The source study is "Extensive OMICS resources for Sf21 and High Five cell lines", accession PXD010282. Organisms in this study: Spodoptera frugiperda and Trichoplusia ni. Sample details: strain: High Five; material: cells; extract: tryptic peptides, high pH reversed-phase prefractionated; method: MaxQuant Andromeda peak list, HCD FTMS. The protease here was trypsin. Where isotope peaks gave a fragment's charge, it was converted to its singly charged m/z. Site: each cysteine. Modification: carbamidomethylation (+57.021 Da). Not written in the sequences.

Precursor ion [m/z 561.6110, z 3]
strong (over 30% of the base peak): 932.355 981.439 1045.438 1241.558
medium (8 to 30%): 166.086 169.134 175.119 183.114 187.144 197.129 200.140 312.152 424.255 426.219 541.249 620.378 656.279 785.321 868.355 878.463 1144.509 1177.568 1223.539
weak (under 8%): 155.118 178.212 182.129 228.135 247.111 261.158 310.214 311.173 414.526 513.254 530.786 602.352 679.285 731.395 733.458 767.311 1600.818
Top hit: QVTLPVLM(ox)EDDNHR
Assignment confidence: 0.99
Alternatives: none found
Theoretical neutral mass: 1681.8094 Da
Matched intensity: 79%
Bonds covered: 10 of 13
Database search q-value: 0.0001
Neutral mass: 1681.811 Da
Ions assigned: 169.13 -> internal PV-CO | 175.12 -> y1 | 197.13 -> internal PV | 200.14 -> a2 | 228.14 -> b2 | 310.21 -> internal LPV | 311.17 -> b3-H2O | 312.15 -> b3-NH3 | 424.26 -> b4-H2O | 426.22 -> y3 | 541.25 -> y4 | 620.38 -> b6-H2O | 656.28 -> y5 | 733.46 -> b7-H2O | 767.31 -> y6-H2O | 785.32 -> y6 | 868.36 -> y7-CH4SO | 932.36 -> y7 | 981.44 -> y8-CH4SO | 1045.44 -> y8 | 1144.51 -> y9 | 1177.57 -> y10-CH4SO | 1223.54 -> y10-H2O | 1241.56 -> y10